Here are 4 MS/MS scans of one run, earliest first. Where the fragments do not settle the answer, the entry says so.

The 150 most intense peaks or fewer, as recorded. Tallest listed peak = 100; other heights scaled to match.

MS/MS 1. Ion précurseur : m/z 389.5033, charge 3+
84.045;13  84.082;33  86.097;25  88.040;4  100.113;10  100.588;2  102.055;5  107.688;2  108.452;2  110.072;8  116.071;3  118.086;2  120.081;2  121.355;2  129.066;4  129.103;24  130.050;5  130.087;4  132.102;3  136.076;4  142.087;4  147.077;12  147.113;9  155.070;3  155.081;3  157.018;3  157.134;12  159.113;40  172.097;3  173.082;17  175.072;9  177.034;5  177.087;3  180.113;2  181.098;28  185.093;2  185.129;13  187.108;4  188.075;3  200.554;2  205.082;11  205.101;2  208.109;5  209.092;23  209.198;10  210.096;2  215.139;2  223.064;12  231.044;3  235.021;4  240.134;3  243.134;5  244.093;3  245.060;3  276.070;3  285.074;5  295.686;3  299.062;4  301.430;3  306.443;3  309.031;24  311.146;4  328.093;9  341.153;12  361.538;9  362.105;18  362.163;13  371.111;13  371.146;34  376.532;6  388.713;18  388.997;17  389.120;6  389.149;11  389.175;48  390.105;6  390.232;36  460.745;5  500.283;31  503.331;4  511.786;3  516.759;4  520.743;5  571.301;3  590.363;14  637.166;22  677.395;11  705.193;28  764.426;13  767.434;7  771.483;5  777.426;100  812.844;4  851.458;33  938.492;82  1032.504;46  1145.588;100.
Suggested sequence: no reliable match
A peptide near this m/z would explain some peaks: QPSSSSSKRSL (3+, m/z 388.54): 132.102 -> y1, 503.331 -> y4, 590.363 -> y5, 677.395 -> y6, 764.426 -> y7, 851.458 -> y8, 938.492 -> y9, 1032.504 -> b10

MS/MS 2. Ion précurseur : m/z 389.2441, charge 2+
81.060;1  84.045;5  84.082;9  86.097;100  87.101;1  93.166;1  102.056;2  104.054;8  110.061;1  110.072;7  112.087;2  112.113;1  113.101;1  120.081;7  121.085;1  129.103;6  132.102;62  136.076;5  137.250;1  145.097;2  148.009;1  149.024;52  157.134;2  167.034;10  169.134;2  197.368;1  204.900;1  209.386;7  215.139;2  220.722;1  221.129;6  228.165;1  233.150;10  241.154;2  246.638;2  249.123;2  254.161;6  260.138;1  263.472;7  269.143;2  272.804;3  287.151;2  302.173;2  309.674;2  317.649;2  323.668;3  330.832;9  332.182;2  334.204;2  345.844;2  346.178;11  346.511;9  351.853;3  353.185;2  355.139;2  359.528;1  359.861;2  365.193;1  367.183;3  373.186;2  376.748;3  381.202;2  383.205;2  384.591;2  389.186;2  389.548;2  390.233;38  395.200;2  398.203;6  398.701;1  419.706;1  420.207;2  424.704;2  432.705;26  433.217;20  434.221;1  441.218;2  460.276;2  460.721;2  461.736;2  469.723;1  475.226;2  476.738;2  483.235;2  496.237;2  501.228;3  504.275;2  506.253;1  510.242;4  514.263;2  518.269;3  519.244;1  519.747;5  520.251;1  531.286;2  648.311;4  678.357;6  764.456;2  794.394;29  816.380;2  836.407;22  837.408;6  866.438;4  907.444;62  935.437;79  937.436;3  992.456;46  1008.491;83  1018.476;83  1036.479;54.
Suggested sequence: not identified

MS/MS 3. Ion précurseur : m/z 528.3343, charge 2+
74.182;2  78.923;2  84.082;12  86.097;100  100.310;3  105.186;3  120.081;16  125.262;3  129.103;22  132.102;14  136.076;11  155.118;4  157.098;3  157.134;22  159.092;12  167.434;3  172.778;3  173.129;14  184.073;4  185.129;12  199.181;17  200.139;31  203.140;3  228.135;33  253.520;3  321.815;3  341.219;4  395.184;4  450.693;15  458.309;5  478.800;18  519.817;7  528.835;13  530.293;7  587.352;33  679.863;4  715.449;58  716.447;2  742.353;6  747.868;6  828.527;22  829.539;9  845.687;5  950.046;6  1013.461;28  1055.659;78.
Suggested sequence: unassigned

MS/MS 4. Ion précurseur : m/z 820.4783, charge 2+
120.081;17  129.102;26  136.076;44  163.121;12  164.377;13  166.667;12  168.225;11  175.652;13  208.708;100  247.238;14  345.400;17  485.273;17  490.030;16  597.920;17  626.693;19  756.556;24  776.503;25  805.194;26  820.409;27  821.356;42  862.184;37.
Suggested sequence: no confident match

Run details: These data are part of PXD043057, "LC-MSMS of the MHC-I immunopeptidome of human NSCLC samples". Origin (species): Homo sapiens. The peptides were measured without protease digestion. MS/MS acquired on orbitrap.